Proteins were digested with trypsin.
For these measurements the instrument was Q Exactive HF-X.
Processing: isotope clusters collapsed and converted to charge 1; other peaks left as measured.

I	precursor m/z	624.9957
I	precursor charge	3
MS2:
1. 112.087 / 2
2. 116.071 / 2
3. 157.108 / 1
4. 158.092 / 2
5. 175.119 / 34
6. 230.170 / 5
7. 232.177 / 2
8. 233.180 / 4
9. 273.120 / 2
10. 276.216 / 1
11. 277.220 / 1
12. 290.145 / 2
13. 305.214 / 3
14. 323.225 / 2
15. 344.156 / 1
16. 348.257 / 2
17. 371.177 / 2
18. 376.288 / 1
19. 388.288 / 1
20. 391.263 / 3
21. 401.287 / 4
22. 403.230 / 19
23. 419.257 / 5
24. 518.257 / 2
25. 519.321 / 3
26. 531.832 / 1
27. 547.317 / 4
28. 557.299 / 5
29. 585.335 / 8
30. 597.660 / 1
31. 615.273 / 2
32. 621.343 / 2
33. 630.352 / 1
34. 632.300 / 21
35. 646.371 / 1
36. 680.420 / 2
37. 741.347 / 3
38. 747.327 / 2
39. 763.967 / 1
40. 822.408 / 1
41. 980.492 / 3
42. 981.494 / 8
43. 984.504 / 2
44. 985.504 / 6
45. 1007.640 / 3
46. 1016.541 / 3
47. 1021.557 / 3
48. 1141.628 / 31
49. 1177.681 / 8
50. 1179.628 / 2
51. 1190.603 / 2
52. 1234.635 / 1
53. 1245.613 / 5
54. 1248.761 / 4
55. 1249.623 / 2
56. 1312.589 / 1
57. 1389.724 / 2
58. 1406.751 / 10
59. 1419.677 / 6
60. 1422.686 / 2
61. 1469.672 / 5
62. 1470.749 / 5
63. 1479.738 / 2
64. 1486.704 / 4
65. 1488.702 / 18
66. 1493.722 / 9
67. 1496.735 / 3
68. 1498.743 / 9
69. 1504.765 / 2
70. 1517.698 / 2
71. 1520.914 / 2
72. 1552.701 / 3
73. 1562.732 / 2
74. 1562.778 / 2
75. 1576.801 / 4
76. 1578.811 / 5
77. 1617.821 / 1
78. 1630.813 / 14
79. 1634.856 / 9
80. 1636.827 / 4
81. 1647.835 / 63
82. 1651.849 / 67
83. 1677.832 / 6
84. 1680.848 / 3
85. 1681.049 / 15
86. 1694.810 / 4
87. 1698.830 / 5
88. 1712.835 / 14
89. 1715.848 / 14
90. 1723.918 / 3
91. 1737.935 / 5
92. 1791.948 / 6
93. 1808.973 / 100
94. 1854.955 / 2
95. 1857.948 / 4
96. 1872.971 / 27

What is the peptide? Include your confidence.
[+304.2071]-NQM[+15.9949]K[+304.2071]DNDLDR
Reliability: 99%

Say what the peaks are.
175.12 = y1 | 1872.97 = precursor | 632.30 = y5 | 403.23 = y3 | 1406.75 = b7-CH4SO | 1634.86 = b9-CH4SO | 1177.68 = b5-CH4SO | 1470.75 = b7 | 419.26 = b1 | 547.32 = b2 | 305.21 = intact tag | 1680.85 = b9-H2O | 519.32 = a2 | 391.26 = a1 | 1179.63 = y7 | 158.09 = y1-NH3 | 273.12 = y2-NH3 | 615.27 = y5-NH3 | 112.09 = immonium R-NH3 | 747.33 = y6 | 518.26 = y4 | 290.15 = y2 | 621.34 = b5(2+) | 157.11 = y1-H2O | 630.35 = b3-CH4SO

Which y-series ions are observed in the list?
y1, y2, y3, y4, y5, y6 and y7.

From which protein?
Laminin subunit gamma-1 (LAMC1, A0A9F2N4C2), residues 1533 to 1542.

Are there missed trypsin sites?
Uncut after K4; total 1.

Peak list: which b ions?
b1, b2, b5 and b7.